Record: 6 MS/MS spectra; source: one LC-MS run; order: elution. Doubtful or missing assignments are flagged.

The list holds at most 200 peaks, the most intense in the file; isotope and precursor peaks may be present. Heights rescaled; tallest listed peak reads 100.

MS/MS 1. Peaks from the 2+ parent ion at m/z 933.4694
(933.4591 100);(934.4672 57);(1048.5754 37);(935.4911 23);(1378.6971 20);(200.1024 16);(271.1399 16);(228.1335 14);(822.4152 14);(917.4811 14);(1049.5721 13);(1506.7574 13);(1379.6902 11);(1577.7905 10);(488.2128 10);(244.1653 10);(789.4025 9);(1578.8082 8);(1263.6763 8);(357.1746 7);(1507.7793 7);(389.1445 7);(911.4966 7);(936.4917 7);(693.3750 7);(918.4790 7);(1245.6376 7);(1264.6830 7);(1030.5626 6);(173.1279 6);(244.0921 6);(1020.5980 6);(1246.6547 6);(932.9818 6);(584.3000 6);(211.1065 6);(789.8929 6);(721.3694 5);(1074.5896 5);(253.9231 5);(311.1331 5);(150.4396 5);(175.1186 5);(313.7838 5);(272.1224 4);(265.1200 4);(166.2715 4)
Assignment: VQEQVHTLLSQDQAQAA (confidence 0.99)
Formula: C78H128N24O29 | Theoretical neutral mass: 1864.9279 Da | Precursor error: -2.0 ppm | Bonds covered: 11 of 16 | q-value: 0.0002 | Organism: Homo sapiens
Ions assigned: b2+ +VQ 228.1335, b3+ +E 357.1746, b5+ +QV 584.3000, b6+ +H 721.3694, b7+ +T 822.4152, b8+ +L 935.4911, b9+ +L 1048.5754, b11+ +SQ 1263.6763, b12+ +D 1378.6971, b13+ +Q 1506.7574, b14+ +A 1577.7905, b14++ 789.4025, y3-H2O+ 271.1399, y3-NH3+ 272.1224, b2-NH3+ 211.1065, b8-H2O+ 917.4811, b9-H2O+ 1030.5626, b11-H2O+ 1245.6376, int(QA) 200.1024, int(QD) 244.0921, b8-H2O+ iso1 918.4790, b8+ iso1 936.4917, b9+ iso1 1049.5721, b11+ iso1 1264.6830, b12+ iso1 1379.6902

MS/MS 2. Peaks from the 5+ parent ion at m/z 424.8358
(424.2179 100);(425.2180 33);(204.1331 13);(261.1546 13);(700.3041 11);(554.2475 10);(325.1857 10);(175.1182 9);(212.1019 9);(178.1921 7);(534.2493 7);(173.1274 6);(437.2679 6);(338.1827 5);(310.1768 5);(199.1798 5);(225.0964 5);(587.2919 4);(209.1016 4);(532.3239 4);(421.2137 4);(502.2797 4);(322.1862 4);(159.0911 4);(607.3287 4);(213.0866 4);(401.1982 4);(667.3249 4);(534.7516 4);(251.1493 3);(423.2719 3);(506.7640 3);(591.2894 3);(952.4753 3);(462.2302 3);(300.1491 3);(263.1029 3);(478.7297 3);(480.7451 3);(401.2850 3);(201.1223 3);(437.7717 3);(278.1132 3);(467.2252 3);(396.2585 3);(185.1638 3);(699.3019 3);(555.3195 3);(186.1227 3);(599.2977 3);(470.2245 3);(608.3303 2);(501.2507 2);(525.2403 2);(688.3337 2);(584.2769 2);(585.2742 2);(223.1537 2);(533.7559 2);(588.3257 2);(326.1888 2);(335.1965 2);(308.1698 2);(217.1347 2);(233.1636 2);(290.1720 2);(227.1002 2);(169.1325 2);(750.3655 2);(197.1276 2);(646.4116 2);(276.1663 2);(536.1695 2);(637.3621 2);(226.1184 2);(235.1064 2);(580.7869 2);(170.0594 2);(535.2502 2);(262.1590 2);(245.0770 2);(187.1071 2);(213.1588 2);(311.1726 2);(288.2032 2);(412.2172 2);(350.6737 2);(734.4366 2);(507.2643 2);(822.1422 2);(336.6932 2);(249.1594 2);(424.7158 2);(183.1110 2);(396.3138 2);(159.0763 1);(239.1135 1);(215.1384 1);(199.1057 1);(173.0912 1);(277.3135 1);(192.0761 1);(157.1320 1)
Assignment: HIGKPLLGGPFSLTTHTGER as its M+2 isotope (confidence 0.90)
Formula: C95H152N28O27 | Theoretical neutral mass: 2117.1382 Da | Bonds covered: 10 of 19 | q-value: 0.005 | Organism: Homo sapiens
Ions assigned: y1+ +R 175.1182, y4+ +TGE 462.2302, y5+ +H 599.2977, y5++ 300.1491, y6++ +T 350.6737, y7++ +T 401.1982, y9++ +SL 501.2507, b2+ +HI 251.1493, b3+ +G 308.1698, b6+ +KPL 646.4116, b9++ +LGG 437.2679, a2+ 223.1537, b9++ iso1 437.7717

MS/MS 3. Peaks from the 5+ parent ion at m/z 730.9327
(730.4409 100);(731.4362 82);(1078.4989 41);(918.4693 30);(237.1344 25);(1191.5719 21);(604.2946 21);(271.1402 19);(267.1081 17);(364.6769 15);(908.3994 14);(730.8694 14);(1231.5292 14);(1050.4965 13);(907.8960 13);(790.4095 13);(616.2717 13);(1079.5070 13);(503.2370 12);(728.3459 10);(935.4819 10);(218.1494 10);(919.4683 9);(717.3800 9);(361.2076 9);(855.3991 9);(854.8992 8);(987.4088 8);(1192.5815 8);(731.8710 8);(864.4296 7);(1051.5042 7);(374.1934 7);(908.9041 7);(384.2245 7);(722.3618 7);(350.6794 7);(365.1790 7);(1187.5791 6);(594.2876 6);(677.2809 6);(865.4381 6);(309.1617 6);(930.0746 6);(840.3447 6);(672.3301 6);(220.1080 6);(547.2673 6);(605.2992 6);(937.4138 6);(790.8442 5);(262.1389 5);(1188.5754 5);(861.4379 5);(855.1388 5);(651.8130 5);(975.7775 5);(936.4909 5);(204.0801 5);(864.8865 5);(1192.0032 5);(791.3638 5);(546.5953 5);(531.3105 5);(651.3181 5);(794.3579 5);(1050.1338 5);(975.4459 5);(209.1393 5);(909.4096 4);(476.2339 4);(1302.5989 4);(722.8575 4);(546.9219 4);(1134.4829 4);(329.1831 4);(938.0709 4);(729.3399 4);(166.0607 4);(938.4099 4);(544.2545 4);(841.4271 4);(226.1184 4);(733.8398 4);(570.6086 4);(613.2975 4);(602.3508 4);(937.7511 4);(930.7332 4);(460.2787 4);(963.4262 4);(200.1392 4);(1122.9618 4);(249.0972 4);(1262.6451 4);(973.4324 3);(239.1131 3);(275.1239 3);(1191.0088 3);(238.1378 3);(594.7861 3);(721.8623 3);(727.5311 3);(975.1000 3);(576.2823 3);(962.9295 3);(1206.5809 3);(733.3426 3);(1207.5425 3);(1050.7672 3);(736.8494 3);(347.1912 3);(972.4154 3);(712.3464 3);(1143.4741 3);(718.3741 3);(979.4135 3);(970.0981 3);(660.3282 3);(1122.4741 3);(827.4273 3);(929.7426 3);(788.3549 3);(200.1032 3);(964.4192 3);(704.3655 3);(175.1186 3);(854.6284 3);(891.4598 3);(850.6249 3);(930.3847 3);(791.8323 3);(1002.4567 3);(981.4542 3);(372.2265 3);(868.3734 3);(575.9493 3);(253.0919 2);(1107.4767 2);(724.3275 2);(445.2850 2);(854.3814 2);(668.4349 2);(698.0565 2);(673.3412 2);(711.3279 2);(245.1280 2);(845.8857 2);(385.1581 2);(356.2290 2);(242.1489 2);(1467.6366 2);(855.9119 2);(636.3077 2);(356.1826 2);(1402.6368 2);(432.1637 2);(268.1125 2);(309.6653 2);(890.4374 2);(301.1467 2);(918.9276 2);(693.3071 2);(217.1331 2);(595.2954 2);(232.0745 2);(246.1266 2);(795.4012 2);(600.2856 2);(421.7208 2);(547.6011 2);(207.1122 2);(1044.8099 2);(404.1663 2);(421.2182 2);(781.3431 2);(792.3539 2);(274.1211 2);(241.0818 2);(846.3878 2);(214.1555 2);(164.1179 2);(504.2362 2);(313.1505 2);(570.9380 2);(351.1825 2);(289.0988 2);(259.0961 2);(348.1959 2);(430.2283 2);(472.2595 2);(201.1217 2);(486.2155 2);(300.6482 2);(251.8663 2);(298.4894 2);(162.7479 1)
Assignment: VHHEPQLSDKVHN(deam)DAQSFDYDHDAFLGAEEAK (confidence 0.85) or VHHEPQLSDKVHNDAQ(deam)SFDYDHDAFLGAEEAK (confidence 0.15)
Positional isomers that this scan does not fully resolve.
Formula: C159H228N44O56 | Theoretical neutral mass: 3649.6346 Da | Precursor error: -2.0 ppm | Bonds covered: 24 of 31 | Organism: Homo sapiens
Ions assigned, taking the likeliest candidate: y2+ +AK 218.1494, y3+ +E 347.1912, y4+ +E 476.2339, y5+ +A 547.2673, y6+ +G 604.2946, y7+ +L 717.3800, y8+ +F 864.4296, y9+ +A 935.4819, y10+ +D 1050.4965, y11+ +H 1187.5791, y11++ 594.2876, y12+ +D 1302.5989, y12++ 651.8130, y13++ +Y 733.3426, y14++ +D 790.8442, y16++ +SF 907.8960, y20++ 1122.4741, y21++ +H 1191.0088, y25+++ 937.4138, y26+++ +L 975.1000, y28+++ +PQ 1050.1338, b2+ +VH 237.1344, b3+ +H 374.1934, b4+ +E 503.2370, b5+ +P 600.2856, b5++ 300.6482, b6+ +Q 728.3459, b6++ 364.6769, b7+ +L 841.4271, b7++ 421.2182, b12++ 704.3655, b14+++ +N(deam)D 546.5953, b15++ +A 854.8992, b16++ +Q 918.9276, b24+++ 929.7426, b25++ +F 1467.6366, y2-H2O+ 200.1392, y2-NH3+ 201.1217, y3-H2O+ 329.1831, y7-NH3++ 350.6794, y9-NH3+ 918.4693, y13-H2O++ 724.3275, y17-H2O++ 962.9295, y22-H2O++ 1231.5292, b3-H2O+ 356.1826, b6-NH3+ 711.3279, b15-H2O++ 845.8857, a2+ 209.1393, prec-NH3^5 727.5311, int(AQ) 200.1032, int(QL-CO) 214.1555, int(PQ) 226.1184, int(HE-CO) 239.1131, int(QL) 242.1489, int(HE-H2O) 249.0972, int(HN(deam)) 253.0919, int(HE) 267.1081, int(HH) 275.1239, int(HHE) 404.1663, int(SDKV) 430.2283, b2+ iso1 238.1378, int(HE) iso1 268.1125, y7-NH3++ iso1 351.1825, b6++ iso1 365.1790, b7++ iso1 421.7208, b4+ iso1 504.2362, y11++ iso1 594.7861, y6+ iso1 605.2992, y13++ iso1 733.8398, b15-H2O++ iso1 846.3878, b15++ iso1 855.3991, y8+ iso1 865.4381, y16++ iso1 908.3994, y16++ iso2 908.9041, y16++ iso3 909.4096, y9-NH3+ iso1 919.4683, b24+++ iso1 930.0746, y9+ iso1 936.4909, y25+++ iso1 937.7511, y17-H2O++ iso1 963.4262, y10+ iso1 1051.5042, y11+ iso1 1188.5754

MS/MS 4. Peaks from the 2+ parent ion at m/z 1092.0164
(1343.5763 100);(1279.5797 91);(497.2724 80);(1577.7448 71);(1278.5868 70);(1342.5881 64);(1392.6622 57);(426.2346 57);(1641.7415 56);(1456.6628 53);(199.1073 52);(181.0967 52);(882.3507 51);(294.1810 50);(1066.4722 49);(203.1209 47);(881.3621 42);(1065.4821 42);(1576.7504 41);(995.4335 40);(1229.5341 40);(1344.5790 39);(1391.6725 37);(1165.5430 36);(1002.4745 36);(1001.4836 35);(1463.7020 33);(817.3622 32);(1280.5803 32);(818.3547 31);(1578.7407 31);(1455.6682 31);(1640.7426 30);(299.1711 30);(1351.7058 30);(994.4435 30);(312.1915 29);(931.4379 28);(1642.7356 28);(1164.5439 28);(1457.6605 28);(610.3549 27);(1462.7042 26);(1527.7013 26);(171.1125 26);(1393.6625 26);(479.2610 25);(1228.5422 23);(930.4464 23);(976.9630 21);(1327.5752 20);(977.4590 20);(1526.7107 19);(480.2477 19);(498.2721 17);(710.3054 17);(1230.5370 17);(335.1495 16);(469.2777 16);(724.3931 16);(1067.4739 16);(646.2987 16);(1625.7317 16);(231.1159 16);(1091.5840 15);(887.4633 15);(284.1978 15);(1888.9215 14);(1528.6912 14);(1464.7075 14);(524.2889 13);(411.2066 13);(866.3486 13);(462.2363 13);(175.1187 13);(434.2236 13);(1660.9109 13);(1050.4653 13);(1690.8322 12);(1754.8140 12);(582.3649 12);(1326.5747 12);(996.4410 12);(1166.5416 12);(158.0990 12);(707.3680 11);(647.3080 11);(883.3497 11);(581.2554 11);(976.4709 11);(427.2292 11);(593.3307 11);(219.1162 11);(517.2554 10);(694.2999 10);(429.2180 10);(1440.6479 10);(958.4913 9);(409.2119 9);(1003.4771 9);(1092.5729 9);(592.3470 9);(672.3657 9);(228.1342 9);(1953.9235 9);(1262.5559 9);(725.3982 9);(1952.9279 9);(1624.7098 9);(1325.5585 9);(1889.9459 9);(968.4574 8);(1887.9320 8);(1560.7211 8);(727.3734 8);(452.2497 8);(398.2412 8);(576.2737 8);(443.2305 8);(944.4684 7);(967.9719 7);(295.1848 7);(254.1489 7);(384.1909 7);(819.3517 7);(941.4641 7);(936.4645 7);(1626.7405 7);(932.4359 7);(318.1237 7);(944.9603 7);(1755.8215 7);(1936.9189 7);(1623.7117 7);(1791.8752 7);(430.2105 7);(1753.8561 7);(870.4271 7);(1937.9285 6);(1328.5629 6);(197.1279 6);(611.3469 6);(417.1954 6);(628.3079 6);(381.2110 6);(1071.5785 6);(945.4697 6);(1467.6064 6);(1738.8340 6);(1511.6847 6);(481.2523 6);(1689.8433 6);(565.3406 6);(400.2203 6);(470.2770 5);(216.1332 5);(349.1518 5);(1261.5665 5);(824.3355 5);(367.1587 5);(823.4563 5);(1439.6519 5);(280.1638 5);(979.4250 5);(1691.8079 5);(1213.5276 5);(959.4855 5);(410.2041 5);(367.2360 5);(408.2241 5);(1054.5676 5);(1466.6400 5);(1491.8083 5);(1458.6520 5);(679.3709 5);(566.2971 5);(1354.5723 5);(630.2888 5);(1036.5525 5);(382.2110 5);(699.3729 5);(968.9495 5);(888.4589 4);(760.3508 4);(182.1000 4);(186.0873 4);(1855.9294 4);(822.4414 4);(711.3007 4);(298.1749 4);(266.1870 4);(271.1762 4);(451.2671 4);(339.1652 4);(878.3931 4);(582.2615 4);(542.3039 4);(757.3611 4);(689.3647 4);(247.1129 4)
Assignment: MVPTINAINYALGN(deam)EM(ox)VC(cam)R (confidence 0.65) or MVPTINAIN(deam)YALGNEM(ox)VC(cam)R (confidence 0.25)
Positional isomers that this scan does not fully resolve.
Organism: Homo sapiens
Ions assigned, taking the likeliest candidate: y1+ +R 175.1187, y2+ +C(cam) 335.1495, y3+ +V 434.2236, y4+ +M(ox) 581.2554, y5+ +E 710.3054, y7+ +GN(deam) 882.3507, y8+ +L 995.4335, y9+ +A 1066.4722, y10+ +Y 1229.5341, y11+ +N 1343.5763, y12+ +I 1456.6628, y13+ +A 1527.7013, y14+ +N 1641.7415, y15+ +I 1754.8140, y17+ +PT 1952.9279, y17++ 976.9630, b2+ +MV 231.1159, b4+ +PT 429.2180, b5+ +I 542.3039, b7+ +NA 727.3734, y2-NH3+ 318.1237, y3-NH3+ 417.1954, y4-CH4SO+ 517.2554, y5-CH4SO+ 646.2987, y7-CH4SO+ 818.3547, y8-CH4SO+ 931.4379, y9-CH4SO+ 1002.4745, y11-CH4SO+ 1279.5797, y11-H2O+ 1325.5585, y12-CH4SO+ 1392.6622, y12-NH3+ 1439.6519, y13-CH4SO+ 1463.7020, y14-CH4SO+ 1577.7448, y14-H2O+ 1623.7117, y14-NH3+ 1624.7098, y15-CH4SO+ 1690.8322, y16-CH4SO+ 1791.8752, y17-CH4SO+ 1888.9215, y17-H2O++ 967.9719, y17-NH3++ 968.4574, b4-H2O+ 411.2066, b5-H2O+ 524.2889, a2+ 203.1209, int(PTI-H2O) 294.1810, int(VPT) 298.1749, int(INA) 299.1711, int(PTI) 312.1915, int(NYA) 349.1518, int(TINA) 400.2203, int(PTIN) 426.2346, int(AINY) 462.2363, int(PTINA) 497.2724, int(PTINAI) 610.3549, int(PTI-H2O) iso1 295.1848, int(PTINA) iso1 498.2721, y4+ iso1 582.2615, y5-CH4SO+ iso1 647.3080, y7-CH4SO+ iso1 819.3517, y7+ iso1 883.3497, y8-CH4SO+ iso1 932.4359, y17++ iso1 977.4590, y8+ iso1 996.4410, y9-CH4SO+ iso1 1003.4771, y9+ iso1 1067.4739, y10+ iso1 1230.5370, y11-CH4SO+ iso1 1280.5803, y11+ iso1 1344.5790, y12-CH4SO+ iso1 1393.6625, y12+ iso1 1457.6605, y12+ iso2 1458.6520, y13-CH4SO+ iso1 1464.7075, y14-CH4SO+ iso1 1578.7407, y14+ iso1 1642.7356, y15+ iso1 1755.8215, y17+ iso1 1953.9235

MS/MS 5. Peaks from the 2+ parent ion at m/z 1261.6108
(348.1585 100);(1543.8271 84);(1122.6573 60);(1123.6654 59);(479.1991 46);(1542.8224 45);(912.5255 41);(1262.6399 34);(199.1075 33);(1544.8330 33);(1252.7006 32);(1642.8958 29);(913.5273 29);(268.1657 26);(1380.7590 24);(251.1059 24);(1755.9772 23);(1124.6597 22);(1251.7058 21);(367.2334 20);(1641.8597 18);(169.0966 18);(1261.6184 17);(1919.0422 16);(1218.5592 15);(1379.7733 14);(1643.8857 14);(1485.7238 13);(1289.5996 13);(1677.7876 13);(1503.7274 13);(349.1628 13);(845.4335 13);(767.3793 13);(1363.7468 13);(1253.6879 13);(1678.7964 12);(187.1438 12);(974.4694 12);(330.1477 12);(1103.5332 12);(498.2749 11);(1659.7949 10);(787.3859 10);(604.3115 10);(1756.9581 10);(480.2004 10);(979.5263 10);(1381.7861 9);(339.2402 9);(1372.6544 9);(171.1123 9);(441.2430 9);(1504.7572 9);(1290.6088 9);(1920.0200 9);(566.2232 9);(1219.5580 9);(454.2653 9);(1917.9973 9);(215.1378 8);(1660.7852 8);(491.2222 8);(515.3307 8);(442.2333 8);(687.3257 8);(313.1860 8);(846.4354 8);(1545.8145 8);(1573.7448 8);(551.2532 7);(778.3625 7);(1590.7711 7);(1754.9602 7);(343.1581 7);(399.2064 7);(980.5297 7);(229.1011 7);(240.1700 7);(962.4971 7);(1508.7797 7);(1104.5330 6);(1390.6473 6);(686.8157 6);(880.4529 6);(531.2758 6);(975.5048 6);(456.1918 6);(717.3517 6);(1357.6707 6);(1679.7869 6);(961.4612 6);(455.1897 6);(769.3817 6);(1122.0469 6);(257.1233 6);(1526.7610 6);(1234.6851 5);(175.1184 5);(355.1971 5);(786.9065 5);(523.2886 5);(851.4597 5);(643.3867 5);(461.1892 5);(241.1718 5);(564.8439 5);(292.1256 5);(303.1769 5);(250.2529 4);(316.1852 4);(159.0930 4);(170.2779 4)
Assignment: TITSQWKEEDATLSSPAVVMPTM (confidence 0.99)
Formula: C109H176N26O38S2 | Theoretical neutral mass: 2521.2080 Da | Precursor error: -0.4 ppm | Bonds covered: 14 of 22 | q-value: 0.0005 | Organism: Homo sapiens
Ions assigned: y2+ +TM 251.1059, y3+ +P 348.1585, y4+ +M 479.1991, y8+ 845.4335, b2+ +TI 215.1378, b3+ +T 316.1852, b5+ +SQ 531.2758, b6+ +W 717.3517, b9+ +KEE 1103.5332, b10+ +D 1218.5592, b11+ +A 1289.5996, b12+ +T 1390.6473, b13+ +L 1503.7274, b14+ +S 1590.7711, b15+ +S 1677.7876, y3-H2O+ 330.1477, y4-H2O+ 461.1892, b12-H2O++ 686.8157, b13-H2O+ 1485.7238, b14-NH3+ 1573.7448, b15-H2O+ 1659.7949, a2+ 187.1438, int(PAV) 268.1657, int(SSPA) 343.1581, int(SPAV) 355.1971, int(PAVV) 367.2334, int(PAVVM) 498.2749, Imm-W 159.0930, y3+ iso1 349.1628, y4+ iso1 480.2004, y8+ iso1 846.4354, b9+ iso1 1104.5330, b10+ iso1 1219.5580, b11+ iso1 1290.6088, b15-H2O+ iso1 1660.7852, b15+ iso1 1678.7964, b15+ iso2 1679.7869

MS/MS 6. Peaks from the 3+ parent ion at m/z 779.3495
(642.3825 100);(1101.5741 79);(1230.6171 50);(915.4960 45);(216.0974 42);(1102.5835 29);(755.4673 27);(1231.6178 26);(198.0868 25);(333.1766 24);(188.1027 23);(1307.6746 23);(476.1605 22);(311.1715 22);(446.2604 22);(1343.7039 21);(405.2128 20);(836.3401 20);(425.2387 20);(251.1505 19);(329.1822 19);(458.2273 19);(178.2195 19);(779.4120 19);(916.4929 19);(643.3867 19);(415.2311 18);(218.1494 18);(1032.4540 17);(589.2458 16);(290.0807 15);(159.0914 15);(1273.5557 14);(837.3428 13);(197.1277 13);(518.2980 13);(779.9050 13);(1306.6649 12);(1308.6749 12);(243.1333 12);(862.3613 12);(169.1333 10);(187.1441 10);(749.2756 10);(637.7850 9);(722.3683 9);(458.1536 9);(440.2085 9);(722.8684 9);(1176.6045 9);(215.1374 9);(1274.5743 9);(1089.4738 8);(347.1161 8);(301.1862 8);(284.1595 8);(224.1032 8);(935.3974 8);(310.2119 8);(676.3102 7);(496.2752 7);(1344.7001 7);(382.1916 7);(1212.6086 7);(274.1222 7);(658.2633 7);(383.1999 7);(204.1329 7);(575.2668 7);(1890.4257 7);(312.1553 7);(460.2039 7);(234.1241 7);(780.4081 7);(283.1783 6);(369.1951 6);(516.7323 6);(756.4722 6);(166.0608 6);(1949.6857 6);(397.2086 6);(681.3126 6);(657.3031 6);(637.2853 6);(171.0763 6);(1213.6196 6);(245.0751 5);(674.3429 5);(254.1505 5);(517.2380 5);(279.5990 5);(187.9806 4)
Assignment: C(cam)EWLC(cam)LLSPSGPVC(cam)TC(cam)PNGK as its M+1 isotope (confidence 0.98)
Formula: C98H155N27O31S4 | Theoretical neutral mass: 2334.0265 Da | Bonds covered: 14 of 19 | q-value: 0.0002 | Organism: Homo sapiens
Ions assigned: y2+ +GK 204.1329, y4+ +PN 415.2311, y5+ +C(cam) 575.2668, y6+ +T 676.3102, y7+ +C(cam) 836.3401, y8+ +V 935.3974, y9+ +P 1032.4540, y9++ 516.7323, y10+ +G 1089.4738, y12+ +PS 1273.5557, y12++ 637.2853, b2+ +C(cam)E 290.0807, b3+ +W 476.1605, b4+ +L 589.2458, b5+ +C(cam) 749.2756, b6+ +L 862.3613, b3-H2O+ 458.1536, Imm-W 159.0914, y9++ iso1 517.2380, y12++ iso1 637.7850, y7+ iso1 837.3428

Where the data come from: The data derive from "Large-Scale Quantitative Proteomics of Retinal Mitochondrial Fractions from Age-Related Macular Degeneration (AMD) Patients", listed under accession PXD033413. The sample is from Homo sapiens. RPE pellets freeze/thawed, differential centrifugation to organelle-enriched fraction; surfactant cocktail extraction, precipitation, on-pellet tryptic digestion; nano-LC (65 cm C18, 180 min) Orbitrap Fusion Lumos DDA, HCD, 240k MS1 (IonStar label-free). Digestion of the proteins employed trypsin. Note that the instrument was Orbitrap Fusion Lumos.